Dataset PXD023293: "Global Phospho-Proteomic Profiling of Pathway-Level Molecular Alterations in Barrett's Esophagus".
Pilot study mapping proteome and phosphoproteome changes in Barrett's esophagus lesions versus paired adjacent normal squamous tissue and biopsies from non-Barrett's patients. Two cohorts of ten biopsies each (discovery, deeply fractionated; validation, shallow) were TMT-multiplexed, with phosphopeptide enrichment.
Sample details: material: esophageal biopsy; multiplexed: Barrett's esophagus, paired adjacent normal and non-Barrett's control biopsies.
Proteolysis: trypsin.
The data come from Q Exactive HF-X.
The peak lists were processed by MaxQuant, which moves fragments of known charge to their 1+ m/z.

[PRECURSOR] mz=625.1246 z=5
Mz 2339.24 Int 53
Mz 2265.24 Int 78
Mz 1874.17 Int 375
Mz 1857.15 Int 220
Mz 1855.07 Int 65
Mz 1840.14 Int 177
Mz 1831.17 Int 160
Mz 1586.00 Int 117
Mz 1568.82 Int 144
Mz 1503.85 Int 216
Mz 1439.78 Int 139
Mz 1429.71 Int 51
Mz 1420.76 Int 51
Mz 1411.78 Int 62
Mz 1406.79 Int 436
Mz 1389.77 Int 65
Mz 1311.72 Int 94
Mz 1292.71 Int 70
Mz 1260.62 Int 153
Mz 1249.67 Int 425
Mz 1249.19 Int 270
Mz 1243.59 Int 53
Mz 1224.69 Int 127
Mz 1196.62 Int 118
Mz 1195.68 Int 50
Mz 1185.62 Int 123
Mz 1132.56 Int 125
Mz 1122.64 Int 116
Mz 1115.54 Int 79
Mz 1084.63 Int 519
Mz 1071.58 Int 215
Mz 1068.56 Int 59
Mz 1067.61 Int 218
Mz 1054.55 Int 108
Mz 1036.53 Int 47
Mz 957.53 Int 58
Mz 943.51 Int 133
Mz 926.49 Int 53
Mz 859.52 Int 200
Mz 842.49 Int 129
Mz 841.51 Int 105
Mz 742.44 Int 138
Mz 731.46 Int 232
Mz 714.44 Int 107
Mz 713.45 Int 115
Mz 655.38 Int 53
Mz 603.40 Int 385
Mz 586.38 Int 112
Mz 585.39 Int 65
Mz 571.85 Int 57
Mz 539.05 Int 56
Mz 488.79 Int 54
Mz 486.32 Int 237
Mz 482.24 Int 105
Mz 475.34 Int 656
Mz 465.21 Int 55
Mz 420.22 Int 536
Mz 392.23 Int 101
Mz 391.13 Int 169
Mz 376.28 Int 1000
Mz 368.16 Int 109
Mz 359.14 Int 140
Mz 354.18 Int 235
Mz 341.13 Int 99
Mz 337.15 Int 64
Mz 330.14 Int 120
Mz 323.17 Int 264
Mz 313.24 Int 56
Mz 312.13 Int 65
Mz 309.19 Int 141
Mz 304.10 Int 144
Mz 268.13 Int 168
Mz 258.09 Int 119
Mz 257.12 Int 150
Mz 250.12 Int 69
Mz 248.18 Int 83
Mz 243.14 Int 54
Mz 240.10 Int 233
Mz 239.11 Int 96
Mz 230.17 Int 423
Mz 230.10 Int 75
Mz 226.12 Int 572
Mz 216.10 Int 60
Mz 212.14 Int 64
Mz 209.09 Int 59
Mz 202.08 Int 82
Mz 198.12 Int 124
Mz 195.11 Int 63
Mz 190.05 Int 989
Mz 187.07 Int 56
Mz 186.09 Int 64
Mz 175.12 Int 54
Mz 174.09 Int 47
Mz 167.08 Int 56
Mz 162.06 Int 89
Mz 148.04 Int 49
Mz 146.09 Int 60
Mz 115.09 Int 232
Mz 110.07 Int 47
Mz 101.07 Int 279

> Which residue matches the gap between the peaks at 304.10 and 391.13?
For a gap of 87.03, the match is serine (S), with residue mass 87.03.

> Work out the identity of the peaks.
y1: 376.28
y2: 475.34
y3: 603.40
y4: 731.46
y5: 859.52
y7: 1084.63
y9²⁺: 655.38
y10: 1406.79
y11: 1503.85
b1: 190.05
b2: 304.10
b3: 391.13
b7: 1132.56
b8: 1260.62
y3-H2O: 585.39
y3-NH3: 586.38
y4-H2O: 713.45
y4-NH3: 714.44
y5-NH3: 842.49
y7-NH3: 1067.61
y9-NH3: 1292.71
y10-NH3: 1389.77
b2-CH4SO: 240.10
b7-CH4SO: 1068.56
b7-NH3: 1115.54
b8-CH4SO: 1196.62
b8-NH3: 1243.59
a1: 162.06
internal NSQ-H2O: 312.13
internal PPQ: 323.17
internal NSQ: 330.14
internal PC(cam)T-H2O: 341.13
internal QPQ: 354.18
internal PC(cam)T: 359.14
internal PPPQ: 420.22
internal QPQQ: 482.24
internal QQQK(tmt): 742.44
imm. Q: 101.07
cleaved tag: 230.17

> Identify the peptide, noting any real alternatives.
{"(ac)-M(ox)NSQQQK(tmt)QPC(cam)TPPPQPQQQQVK(tmt)": "99%"}

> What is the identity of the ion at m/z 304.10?
Peak m/z 304.10 -> b2: the first 2 residues (MN), charge 1+.

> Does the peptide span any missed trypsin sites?
1, after K7.

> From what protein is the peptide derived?
Cornifin-A (SPRR1A, P35321), residues 1 to 22.